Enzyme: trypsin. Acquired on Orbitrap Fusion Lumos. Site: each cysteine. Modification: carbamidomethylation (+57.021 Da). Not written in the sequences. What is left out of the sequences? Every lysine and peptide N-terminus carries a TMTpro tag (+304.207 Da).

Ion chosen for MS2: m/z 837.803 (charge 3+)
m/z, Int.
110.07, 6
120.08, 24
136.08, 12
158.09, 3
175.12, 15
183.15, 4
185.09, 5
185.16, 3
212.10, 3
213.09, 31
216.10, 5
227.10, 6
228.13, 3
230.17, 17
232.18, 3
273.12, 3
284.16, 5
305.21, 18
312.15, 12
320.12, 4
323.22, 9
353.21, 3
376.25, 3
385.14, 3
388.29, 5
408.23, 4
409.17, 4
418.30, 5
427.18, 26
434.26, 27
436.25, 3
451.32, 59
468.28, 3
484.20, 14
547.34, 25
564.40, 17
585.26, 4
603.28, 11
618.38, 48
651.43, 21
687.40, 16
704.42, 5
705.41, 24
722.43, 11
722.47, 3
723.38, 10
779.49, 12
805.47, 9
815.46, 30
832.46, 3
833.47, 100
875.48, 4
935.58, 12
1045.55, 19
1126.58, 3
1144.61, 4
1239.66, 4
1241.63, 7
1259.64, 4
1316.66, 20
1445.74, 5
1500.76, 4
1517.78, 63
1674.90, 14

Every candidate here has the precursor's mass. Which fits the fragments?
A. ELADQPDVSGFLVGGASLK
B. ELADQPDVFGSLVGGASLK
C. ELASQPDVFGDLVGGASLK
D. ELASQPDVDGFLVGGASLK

Answer: D

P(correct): 99%
Assigned peaks:
b5+ 833.47
y1+ 451.32
b3+ 618.38
internal PD 213.09
b5-H2O+ 815.46
b1+ 434.26
internal PDVD 427.18
b2+ 547.34
b4+ 705.41
Imm-F 120.08
y3+ 651.43
b10+ 1316.66
b7+ 1045.55
tag ion 305.21
y2+ 564.40
b4-H2O+ 687.40
internal PDVDG 484.20
internal PDV 312.15
y7+ 935.58
y5+ 779.49
a5+ 805.47
b9-H2O+ 1241.63
internal SQ 216.10
internal PD-CO 185.09
internal DGF 320.12
b9+ 1259.64
b8+ 1144.61
y4+ 722.47
internal GGAS 273.12